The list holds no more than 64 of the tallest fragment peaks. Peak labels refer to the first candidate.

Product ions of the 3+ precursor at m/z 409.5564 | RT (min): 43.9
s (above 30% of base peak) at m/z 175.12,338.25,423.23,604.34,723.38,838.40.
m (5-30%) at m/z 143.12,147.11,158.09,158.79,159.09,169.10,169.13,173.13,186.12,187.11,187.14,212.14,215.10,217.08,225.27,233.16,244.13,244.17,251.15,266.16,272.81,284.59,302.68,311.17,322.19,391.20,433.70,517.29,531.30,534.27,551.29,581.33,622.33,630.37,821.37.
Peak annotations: y1-NH3 at 158.09, y1 at 175.12, b3-H2O(2+) at 186.12, DT internal at 217.08, a2 at 233.16, b4-NH3(2+) at 244.13, y2 at 322.19, FKD internal at 391.20, y3 at 423.23, y4-NH3 at 534.27, y4 at 551.29, y5 at 622.33, y6 at 723.38, y7-NH3 at 821.37, y7 at 838.40
Leading candidate: IFKDTAQTFR
Match confidence: 99%
Formula: C56H87N15O16; Calculated monoisotopic mass: 1225.6455 Da; Precursor error: +1.5 ppm; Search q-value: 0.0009; Species: Equus caballus; Order not shown by the fragments: I1-K3

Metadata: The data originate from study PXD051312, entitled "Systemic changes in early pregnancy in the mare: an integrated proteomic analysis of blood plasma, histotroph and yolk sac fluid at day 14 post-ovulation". Taxonomy: Equus caballus. Digestion: trypsin. Fragmentation: HCD.